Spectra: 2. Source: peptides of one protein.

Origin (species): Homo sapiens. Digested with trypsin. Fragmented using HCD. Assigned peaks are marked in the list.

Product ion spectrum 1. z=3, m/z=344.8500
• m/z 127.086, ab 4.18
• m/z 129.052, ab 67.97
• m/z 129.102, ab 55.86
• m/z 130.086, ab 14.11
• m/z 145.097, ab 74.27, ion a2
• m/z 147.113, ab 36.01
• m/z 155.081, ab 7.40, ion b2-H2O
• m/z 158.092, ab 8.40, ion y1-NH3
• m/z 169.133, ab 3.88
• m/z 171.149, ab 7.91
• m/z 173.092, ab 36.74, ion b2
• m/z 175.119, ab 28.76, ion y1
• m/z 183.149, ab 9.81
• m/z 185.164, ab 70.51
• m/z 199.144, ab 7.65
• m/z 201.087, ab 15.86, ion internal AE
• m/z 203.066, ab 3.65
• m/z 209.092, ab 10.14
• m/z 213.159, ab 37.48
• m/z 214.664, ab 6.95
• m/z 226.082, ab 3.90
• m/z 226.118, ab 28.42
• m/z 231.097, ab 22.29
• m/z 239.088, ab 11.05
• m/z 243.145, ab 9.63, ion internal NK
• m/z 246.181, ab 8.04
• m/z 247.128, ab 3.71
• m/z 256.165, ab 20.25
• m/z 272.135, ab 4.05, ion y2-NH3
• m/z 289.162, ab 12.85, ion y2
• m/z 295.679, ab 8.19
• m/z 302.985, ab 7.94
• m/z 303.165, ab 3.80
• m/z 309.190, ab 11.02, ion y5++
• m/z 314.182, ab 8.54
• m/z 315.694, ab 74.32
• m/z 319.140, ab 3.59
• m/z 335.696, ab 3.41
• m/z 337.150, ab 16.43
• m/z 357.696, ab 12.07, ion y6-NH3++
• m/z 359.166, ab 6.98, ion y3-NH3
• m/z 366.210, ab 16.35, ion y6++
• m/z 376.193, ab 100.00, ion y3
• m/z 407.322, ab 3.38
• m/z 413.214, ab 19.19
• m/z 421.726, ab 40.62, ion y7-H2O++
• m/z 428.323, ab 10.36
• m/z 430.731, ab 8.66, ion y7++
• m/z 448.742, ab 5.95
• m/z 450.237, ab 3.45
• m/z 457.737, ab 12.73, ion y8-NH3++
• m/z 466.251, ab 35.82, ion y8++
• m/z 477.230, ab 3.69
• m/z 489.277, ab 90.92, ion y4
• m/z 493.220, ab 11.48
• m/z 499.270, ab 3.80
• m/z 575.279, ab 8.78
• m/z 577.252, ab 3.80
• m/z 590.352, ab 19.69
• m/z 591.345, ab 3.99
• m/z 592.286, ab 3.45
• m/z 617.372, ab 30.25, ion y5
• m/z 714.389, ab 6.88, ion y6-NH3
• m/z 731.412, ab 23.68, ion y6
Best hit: TAENKLSNR
Certainty: highly likely, 90%

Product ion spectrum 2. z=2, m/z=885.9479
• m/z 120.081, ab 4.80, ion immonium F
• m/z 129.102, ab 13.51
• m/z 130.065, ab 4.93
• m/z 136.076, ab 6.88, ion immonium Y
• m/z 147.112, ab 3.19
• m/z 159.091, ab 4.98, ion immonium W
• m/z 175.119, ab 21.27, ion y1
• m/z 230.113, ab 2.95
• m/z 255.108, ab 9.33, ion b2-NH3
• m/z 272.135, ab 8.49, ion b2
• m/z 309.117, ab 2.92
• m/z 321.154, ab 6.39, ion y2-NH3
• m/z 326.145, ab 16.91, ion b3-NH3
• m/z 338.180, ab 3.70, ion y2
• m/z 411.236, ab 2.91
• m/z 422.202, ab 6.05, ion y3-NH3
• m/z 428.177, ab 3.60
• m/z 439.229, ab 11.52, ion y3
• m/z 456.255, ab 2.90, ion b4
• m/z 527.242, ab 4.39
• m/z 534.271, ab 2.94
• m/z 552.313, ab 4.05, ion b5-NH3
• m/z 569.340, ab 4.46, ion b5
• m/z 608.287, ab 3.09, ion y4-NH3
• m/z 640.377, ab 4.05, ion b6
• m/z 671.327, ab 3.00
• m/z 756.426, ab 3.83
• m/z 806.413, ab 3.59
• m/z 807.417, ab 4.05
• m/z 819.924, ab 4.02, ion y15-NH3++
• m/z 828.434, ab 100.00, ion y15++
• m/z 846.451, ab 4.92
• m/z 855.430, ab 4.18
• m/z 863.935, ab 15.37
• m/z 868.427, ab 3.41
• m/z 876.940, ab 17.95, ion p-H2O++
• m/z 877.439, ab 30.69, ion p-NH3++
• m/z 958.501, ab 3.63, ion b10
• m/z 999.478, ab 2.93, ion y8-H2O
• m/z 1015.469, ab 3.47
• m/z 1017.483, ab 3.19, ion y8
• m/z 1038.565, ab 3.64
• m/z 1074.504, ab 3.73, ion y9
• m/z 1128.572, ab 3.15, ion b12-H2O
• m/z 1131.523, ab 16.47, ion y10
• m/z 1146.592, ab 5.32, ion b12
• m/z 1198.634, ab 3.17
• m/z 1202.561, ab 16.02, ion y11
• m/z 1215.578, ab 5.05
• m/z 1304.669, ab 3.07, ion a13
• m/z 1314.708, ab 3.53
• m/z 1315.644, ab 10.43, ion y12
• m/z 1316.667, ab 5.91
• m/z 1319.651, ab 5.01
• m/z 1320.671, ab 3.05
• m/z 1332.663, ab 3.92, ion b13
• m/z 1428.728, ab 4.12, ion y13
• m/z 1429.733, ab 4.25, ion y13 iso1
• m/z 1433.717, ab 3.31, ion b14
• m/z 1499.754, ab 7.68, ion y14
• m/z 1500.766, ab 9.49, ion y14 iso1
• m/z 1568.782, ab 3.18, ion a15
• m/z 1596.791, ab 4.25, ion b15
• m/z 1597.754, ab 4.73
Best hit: DRALLAGGGFSTWTYR
Certainty: almost certain, 99%

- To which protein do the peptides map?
  Exostosin-2 (EXT2, Q93063).

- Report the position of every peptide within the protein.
  DRALLAGGGFSTWTYR (208-223), TAENKLSNR (514-522).

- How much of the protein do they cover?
  25/718 residues (3%).